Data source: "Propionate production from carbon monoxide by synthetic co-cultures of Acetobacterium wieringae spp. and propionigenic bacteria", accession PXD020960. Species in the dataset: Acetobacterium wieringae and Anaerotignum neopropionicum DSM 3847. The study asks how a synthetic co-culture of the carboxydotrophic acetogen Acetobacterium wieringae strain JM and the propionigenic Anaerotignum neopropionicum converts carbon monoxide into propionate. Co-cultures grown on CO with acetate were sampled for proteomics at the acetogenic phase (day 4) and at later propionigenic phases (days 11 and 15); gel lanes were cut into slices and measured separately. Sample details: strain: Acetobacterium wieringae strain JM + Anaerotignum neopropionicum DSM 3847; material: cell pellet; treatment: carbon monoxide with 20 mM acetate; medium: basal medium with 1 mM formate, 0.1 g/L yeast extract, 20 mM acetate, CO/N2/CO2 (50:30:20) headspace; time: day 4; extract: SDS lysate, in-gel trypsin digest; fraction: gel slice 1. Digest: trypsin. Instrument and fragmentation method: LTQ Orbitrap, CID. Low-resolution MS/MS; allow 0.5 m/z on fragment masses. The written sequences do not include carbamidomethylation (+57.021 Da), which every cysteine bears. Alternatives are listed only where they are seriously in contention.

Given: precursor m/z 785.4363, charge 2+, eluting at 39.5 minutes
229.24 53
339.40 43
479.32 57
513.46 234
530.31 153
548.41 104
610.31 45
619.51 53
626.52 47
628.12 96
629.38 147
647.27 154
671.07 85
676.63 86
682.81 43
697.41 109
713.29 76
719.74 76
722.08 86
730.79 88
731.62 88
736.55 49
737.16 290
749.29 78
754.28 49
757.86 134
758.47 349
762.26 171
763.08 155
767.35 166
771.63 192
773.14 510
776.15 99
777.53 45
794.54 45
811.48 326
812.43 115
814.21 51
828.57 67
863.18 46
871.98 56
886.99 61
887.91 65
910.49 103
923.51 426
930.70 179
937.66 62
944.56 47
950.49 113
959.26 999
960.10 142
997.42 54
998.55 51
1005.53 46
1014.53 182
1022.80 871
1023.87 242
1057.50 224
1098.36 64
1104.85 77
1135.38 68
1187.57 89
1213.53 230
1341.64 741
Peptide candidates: {"GFETIVEPALRQPL": "99%"}
Mods: none | Elemental formula: C72H116N18O21 | Monoisotopic mass: 1568.8562 Da | Intensity explained: 39% | Specificity: one end was not made by the enzyme | Order not shown by the fragments: G1-I5, P13-L14
Interpreted peaks: 1022.80 y9, 1341.64 b12, 923.51 y8, 1023.87 y9 isotope, 513.46 y4, 1213.53 b11, 1057.50 b10, 647.27 b6, 530.31 b5-H2O, 629.38 b6-H2O, 697.41 y6, 548.41 b5, 229.24 y2, 626.52 y5, 944.56 b9, 1005.53 y9-NH3, 794.54 y7